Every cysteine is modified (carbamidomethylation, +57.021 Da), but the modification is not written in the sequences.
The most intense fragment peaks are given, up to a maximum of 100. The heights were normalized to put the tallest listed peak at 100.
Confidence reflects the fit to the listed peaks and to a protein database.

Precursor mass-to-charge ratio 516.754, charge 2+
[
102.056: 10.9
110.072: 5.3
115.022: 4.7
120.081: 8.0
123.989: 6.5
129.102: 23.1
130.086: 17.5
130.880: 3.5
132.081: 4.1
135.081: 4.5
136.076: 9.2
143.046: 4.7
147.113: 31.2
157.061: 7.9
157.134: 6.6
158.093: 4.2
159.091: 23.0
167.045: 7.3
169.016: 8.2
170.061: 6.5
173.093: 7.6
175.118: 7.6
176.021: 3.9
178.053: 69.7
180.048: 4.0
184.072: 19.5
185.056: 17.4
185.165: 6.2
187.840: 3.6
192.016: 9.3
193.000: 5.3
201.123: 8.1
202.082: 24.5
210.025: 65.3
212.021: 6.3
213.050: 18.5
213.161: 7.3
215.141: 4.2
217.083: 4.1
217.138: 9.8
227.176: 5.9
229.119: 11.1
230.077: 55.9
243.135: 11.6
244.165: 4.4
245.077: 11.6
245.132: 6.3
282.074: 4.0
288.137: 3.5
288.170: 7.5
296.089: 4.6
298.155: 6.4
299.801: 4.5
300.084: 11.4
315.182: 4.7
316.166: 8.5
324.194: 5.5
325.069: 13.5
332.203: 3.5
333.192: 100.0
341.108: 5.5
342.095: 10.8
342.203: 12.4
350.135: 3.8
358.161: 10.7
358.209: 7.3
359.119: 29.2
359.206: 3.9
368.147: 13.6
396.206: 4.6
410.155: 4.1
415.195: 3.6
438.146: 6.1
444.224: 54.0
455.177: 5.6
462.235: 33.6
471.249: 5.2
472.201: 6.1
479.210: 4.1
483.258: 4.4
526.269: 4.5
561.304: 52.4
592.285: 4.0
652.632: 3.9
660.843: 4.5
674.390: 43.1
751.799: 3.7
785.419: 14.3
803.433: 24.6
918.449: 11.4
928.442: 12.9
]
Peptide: NDELVEWK, firm
PTMs: none | Formula: C46H69N11O16 | Share of listed intensity explained: 59% | Cleavages seen: 7 of 7 | Protein: Signal transducer and activator of transcription 1-alpha/beta (STAT1, P42224) | Residues: 233-240 | Precursor neutral mass: 1031.493 Da | Cleavage: one end was not made by the enzyme
Fragment annotation: 147.113 [y1 +K], 333.192 [y2 +W], 462.235 [y3 +E], 561.304 [y4 +V], 674.390 [y5 +L], 803.433 [y6 +E], 918.449 [y7 +D], 230.077 [b2 +ND], 359.119 [b3 +E], 472.201 [b4 +L], 129.102 [y1-H2O], 130.086 [y1-NH3], 315.182 [y2-H2O], 316.166 [y2-NH3], 444.224 [y3-H2O], 785.419 [y6-H2O], 213.050 [b2-NH3], 341.108 [b3-H2O], 342.095 [b3-NH3], 455.177 [b4-NH3], 202.082 [a2], 185.165 [internal LV-CO], 201.123 [internal VE-CO], 213.161 [internal LV], 215.141 [internal EL-CO], 217.083 [internal DE-CO], 229.119 [internal VE], 243.135 [internal EL], 245.077 [internal DE], 324.194 [internal ELV-H2O], 342.203 [internal ELV], 358.161 [internal DEL], 415.195 [internal VEW], 102.056 [imm. E], 159.091 [imm. W]

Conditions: The protease here was trypsin. Mass spectrometer: Q Exactive. Fragmentation method: HCD.